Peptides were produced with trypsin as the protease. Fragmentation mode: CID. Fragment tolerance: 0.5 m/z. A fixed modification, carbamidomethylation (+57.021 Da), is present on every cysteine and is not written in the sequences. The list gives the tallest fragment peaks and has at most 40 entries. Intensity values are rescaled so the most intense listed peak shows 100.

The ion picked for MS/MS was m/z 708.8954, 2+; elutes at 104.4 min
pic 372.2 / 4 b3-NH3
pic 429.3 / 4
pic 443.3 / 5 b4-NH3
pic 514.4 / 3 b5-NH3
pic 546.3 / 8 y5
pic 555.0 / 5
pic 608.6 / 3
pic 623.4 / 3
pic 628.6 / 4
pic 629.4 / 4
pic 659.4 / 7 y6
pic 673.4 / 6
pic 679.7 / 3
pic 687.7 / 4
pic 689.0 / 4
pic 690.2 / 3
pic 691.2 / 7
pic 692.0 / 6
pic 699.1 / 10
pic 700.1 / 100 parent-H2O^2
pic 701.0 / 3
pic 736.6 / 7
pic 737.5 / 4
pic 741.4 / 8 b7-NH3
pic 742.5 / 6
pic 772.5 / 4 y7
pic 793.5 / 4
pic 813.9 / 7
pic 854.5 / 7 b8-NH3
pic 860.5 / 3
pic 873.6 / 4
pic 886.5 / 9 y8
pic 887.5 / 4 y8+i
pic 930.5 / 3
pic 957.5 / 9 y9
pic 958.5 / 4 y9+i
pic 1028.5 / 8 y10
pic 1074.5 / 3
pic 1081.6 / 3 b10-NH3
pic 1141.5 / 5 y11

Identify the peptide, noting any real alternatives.
QFLAANLIQVDGK
Match confidence: confident, 99%

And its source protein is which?
sn-1-specific diacylglycerol lipase ABHD11 (A0A8W8KBX0), residues 223 to 235; it is shared, with other genes numbering 3.

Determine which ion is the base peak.
For m/z 700.1, the assignment is parent-H2O^2: the whole peptide after loss of water.